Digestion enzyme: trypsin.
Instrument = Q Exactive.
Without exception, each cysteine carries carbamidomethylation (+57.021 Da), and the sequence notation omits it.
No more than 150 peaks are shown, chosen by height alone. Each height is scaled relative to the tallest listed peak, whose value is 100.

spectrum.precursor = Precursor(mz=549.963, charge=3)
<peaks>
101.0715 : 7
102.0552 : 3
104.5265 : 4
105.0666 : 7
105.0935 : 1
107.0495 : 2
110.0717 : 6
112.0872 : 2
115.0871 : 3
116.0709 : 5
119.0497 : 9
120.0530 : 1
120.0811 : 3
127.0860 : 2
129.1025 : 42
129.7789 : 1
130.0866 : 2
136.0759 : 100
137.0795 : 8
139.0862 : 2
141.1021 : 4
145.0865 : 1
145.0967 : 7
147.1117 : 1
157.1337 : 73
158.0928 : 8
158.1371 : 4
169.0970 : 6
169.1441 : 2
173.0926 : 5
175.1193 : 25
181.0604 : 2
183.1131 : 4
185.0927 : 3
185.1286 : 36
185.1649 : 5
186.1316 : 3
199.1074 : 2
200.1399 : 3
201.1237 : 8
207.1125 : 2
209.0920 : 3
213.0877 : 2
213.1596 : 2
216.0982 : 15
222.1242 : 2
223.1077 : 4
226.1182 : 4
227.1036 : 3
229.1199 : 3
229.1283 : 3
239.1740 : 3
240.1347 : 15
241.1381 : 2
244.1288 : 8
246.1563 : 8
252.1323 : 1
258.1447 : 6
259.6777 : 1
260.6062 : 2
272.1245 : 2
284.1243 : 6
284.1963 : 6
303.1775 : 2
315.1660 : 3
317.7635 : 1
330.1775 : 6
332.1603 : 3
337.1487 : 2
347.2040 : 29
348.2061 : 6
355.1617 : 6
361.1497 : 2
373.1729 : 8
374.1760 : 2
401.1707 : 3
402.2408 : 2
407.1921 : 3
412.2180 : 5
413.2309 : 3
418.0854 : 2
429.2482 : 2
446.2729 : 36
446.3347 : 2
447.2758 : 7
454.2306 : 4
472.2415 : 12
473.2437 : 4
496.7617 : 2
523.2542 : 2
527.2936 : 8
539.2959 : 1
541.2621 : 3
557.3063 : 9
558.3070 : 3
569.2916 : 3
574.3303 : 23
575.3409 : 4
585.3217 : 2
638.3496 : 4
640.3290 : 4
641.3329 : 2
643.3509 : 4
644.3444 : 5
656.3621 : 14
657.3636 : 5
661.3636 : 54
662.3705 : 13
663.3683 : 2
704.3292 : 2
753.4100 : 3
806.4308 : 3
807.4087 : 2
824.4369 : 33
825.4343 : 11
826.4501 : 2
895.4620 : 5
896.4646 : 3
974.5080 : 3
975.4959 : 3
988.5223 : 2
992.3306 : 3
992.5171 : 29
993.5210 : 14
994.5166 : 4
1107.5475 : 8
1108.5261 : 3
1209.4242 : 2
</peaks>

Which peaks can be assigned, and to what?
Q immonium = 101.0715, E immonium = 102.0552, R-NH3 immonium = 112.0872, Y immonium = 136.0759, Y immonium M+1 = 137.0795, int(PA-CO) = 141.1021, int(TA-CO) = 145.0967, a(2) = 157.1337, y(1)-NH3 = 158.0928, a(2) M+1 = 158.1371, int(PA) = 169.0970, int(TA) = 173.0926, y(1) = 175.1193, int(VT-H2O) = 183.1131, int(DP-CO) = 185.0927, b(2) = 185.1286, int(LV-CO) = 185.1649, b(2) M+1 = 186.1316, int(VT) = 201.1237, int(DP) = 213.0877, int(LV) = 213.1596, int(SQ) = 216.0982, int(VE) = 229.1199, y(2)-NH3 = 229.1283, int(EK-H2O) = 240.1347, int(EK-H2O) M+1 = 241.1381, int(KD) = 244.1288, y(2) = 246.1563, int(EK) = 258.1447, int(DPA) = 284.1243, b(3) = 284.1963, int(SQV) = 315.1660, y(3)-NH3 = 330.1775, int(PAY) = 332.1603, y(3) = 347.2040, y(3) M+1 = 348.2061, int(EKD-H2O) = 355.1617, int(EKD) = 373.1729, int(EKD) M+1 = 374.1760, int(KDPA) = 412.2180, y(4)-NH3 = 429.2482, y(4) = 446.2729, y(4) M+1 = 447.2758, int(VEKD) = 472.2415, int(VEKD) M+1 = 473.2437, y(9)(2+) = 496.7617, y(5)-NH3 = 557.3063, y(5)-NH3 M+1 = 558.3070, y(5) = 574.3303, b(6)-H2O = 638.3496, y(6)-H2O = 643.3509, b(6) = 656.3621, b(6) M+1 = 657.3636, y(6) = 661.3636, y(6) M+1 = 662.3705, y(6) M+2 = 663.3683, b(7) = 753.4100, parent(2+) = 824.4369, y(8) = 895.4620, y(8) M+1 = 896.4646, y(9)-H2O = 974.5080, y(9)-NH3 = 975.4959, y(9) = 992.5171, y(9) M+1 = 993.5210, y(9) M+2 = 994.5166, y(10) = 1107.5475

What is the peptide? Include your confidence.
ALVEKDPAYSQVTAR
Assignment confidence: 99%

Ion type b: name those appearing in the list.
b2, b3, b6 and b7.

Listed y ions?
y1, y2, y3, y4, y5, y6, y8, y9 and y10.

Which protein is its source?
Ribonucleoside-diphosphate reductase (L490_4198, A0ABR4RHX3), residues 216 to 230.

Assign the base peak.
The ion at m/z 136.0759 is Y immonium, corresponding to the immonium ion of tyrosine.